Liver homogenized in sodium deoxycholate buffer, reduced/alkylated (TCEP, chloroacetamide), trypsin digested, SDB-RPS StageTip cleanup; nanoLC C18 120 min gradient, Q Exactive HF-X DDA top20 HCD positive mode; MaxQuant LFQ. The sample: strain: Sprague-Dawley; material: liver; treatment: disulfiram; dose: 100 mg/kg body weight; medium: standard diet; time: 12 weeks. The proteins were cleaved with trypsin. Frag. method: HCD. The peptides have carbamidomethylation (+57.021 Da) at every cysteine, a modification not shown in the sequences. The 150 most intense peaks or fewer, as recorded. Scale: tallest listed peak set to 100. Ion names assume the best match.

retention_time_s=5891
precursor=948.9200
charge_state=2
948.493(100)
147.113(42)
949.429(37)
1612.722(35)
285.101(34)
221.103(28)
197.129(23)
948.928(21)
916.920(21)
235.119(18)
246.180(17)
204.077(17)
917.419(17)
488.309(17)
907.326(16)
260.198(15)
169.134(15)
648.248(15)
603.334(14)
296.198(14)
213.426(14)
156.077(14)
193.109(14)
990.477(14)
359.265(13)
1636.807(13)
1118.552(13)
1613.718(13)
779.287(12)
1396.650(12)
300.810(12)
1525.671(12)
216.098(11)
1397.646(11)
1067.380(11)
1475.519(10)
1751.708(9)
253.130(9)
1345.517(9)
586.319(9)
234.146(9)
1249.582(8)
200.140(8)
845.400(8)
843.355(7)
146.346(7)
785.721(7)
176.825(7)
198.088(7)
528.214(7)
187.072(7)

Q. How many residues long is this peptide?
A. 15 residues long.

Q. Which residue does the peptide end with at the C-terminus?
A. K, that is, lysine.

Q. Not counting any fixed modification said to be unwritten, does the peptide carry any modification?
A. Affirmative: oxidation on M2.

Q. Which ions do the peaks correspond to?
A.
y_1	147.113
y_2	246.180
y_3	359.265
y_4	488.309
y_5	603.334
y_8	990.477
y_9	1118.552
y_10	1249.582
y_11	1396.650
y_13	1612.722
b_2	285.101
b_5	648.248
b_6	779.287
b_7	907.326
b_8	1067.380
y_5-NH3	586.319
b_2-CH4SO	221.103
parent-CH4SO^2	916.920
parent-CH4SO^2+i	917.419
y_11+i	1397.646
y_13+i	1613.718

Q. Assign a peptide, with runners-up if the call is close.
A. HM[Oxidation]SEFMQCNLDELVK (0.99)

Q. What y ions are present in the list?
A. y1, y2, y3, y4, y5, y8, y9, y10, y11 and y13.

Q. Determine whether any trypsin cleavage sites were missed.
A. None present.